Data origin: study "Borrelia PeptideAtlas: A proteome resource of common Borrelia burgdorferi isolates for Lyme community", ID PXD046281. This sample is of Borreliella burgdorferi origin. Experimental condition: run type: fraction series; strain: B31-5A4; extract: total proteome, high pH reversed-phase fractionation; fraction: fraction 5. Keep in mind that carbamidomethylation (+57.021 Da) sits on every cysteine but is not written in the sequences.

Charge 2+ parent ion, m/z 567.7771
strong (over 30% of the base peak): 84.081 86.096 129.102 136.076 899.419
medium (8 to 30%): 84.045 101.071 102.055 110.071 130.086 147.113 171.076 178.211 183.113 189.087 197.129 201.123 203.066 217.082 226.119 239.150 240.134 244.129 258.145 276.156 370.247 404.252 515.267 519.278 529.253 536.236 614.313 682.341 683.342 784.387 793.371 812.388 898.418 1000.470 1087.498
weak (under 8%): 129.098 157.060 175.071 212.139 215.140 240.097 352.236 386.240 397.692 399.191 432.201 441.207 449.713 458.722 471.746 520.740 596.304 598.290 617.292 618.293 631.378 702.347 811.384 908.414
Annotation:
147.113: y(1) +K
276.156: y(2) +E
404.252: y(3) +K
519.278: y(4) +N(deam)
682.341: y(5) +Y
129.102: y(1)-H2O
130.086: y(1)-NH3
258.145: y(2)-H2O
386.240: y(3)-H2O
536.236: YN(deam)KE internal
84.045: imm(E-H2O)
84.081: imm(K-NH3)
86.096: imm(L/I)
102.055: imm(E)
136.076: imm(Y)
Plausible peptides:
1. (ac)-E(pyro)LWYN(deam)KEK | almost certain, 99%
Formula: C54H75N11O16 | Matched intensity: 42% | Order taken from the database: E1-W3